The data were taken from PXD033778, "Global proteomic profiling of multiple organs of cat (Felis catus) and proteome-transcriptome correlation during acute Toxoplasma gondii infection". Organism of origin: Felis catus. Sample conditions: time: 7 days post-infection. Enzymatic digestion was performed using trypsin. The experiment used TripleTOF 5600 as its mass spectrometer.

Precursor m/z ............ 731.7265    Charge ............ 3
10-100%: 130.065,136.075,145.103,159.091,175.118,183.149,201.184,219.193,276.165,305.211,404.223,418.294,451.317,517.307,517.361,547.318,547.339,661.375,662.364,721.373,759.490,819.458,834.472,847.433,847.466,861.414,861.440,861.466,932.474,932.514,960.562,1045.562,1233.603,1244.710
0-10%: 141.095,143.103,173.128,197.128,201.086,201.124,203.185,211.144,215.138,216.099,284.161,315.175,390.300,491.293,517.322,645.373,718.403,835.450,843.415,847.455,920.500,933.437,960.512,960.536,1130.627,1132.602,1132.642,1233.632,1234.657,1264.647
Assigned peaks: Imm-W 159.091, int(SL-CO) 173.128, y1 175.118, int(IT-H2O) 197.128, int(AE) 201.086, int(SL) 201.124, int(IT) 215.138, int(SQ) 216.099, y2 276.165, intact tag 305.211, a1 390.300, y3 404.223, b1 418.294, y4 517.307, b2 547.339, y5 645.373, b3 661.375, a4 819.458, y7-H2O 843.415, b4 847.466, y7 861.440, y8 932.474, b5 960.536, y9 1045.562, b7-H2O 1130.627, y10 1132.602, y11 1233.632
Top candidate: [iTRAQ8plex]-LENWITSLAESQLQTR, probability 99%
Monoisotopic mass: 2192.1744 Da | Precursor mass error: -7.6 ppm | Backbone bonds with an ion: 14 of 15 | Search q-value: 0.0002 | From protein: Signal transducer and activator of transcription (STAT3, A0ABI7ZCK2) | Protein positions: 263-278